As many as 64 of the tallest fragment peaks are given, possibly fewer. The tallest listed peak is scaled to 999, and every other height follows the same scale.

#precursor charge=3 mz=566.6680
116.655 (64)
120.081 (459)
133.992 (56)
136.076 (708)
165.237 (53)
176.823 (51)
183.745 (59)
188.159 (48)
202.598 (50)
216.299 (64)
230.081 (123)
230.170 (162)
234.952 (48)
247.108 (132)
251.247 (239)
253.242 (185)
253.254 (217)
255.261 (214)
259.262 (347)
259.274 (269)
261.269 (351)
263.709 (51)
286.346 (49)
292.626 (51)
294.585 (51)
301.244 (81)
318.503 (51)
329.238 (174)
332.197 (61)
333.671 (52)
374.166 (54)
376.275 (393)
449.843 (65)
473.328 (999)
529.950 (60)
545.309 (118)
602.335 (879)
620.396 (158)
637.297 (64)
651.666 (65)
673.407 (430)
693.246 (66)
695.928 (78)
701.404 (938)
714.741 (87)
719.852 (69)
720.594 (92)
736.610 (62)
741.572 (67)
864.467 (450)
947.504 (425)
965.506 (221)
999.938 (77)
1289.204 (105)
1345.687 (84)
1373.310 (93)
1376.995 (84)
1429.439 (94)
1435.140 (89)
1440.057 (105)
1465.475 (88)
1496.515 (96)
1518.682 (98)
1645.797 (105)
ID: [TMT6plex]-VSEGVYTLFPK[TMT6plex] [99%]
Modifications: a TMT 6/10/11-plex tag on the N-terminus and a TMT 6/10/11-plex tag on K11; Monoisotopic mass: 1696.9806 Da; Backbone bonds with an ion: 9 of 10; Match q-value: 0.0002; Taxon: Mytilus galloprovincialis; Precursor neutral mass: 1696.982 Da; Order taken from the database: S2-E3
Fragment assignments:
116.655 (64) [unassigned]
120.081 (459) [imm. F]
133.992 (56) [unassigned]
136.076 (708) [imm. Y]
165.237 (53) [unassigned]
176.823 (51) [unassigned]
183.745 (59) [unassigned]
188.159 (48) [unassigned]
202.598 (50) [unassigned]
216.299 (64) [unassigned]
230.081 (123) [unassigned]
230.170 (162) [whole tag]
234.952 (48) [unassigned]
247.108 (132) [unassigned]
251.247 (239) [unassigned]
253.242 (185) [unassigned]
253.254 (217) [unassigned]
255.261 (214) [unassigned]
259.262 (347) [unassigned]
259.274 (269) [unassigned]
261.269 (351) [unassigned]
263.709 (51) [unassigned]
286.346 (49) [unassigned]
292.626 (51) [unassigned]
294.585 (51) [unassigned]
301.244 (81) [a1]
318.503 (51) [unassigned]
329.238 (174) [b1]
332.197 (61) [unassigned]
333.671 (52) [unassigned]
374.166 (54) [unassigned]
376.275 (393) [y1]
449.843 (65) [unassigned]
473.328 (999) [y2]
529.950 (60) [unassigned]
545.309 (118) [b3]
602.335 (879) [b4]
620.396 (158) [y3]
637.297 (64) [unassigned]
651.666 (65) [unassigned]
673.407 (430) [a5]
693.246 (66) [unassigned]
695.928 (78) [unassigned]
701.404 (938) [b5]
714.741 (87) [unassigned]
719.852 (69) [unassigned]
720.594 (92) [unassigned]
736.610 (62) [unassigned]
741.572 (67) [unassigned]
864.467 (450) [b6]
947.504 (425) [b7-H2O]
965.506 (221) [b7]
999.938 (77) [unassigned]
1289.204 (105) [unassigned]
1345.687 (84) [unassigned]
1373.310 (93) [unassigned]
1376.995 (84) [unassigned]
1429.439 (94) [unassigned]
1435.140 (89) [unassigned]
1440.057 (105) [unassigned]
1465.475 (88) [unassigned]
1496.515 (96) [unassigned]
1518.682 (98) [unassigned]
1645.797 (105) [unassigned]

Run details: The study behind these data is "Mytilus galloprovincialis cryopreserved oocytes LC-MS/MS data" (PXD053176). Taxon: Mytilus galloprovincialis. The sample: material: oocytes; multiplexed conditions: seawater control, DMSO 1.5 M, ethylene glycol 1.5 M, each cryoprotectant with flash freezing or monitored slow freezing; fraction: 6. Proteolytic enzyme: trypsin. Instrument: LTQ Orbitrap Elite.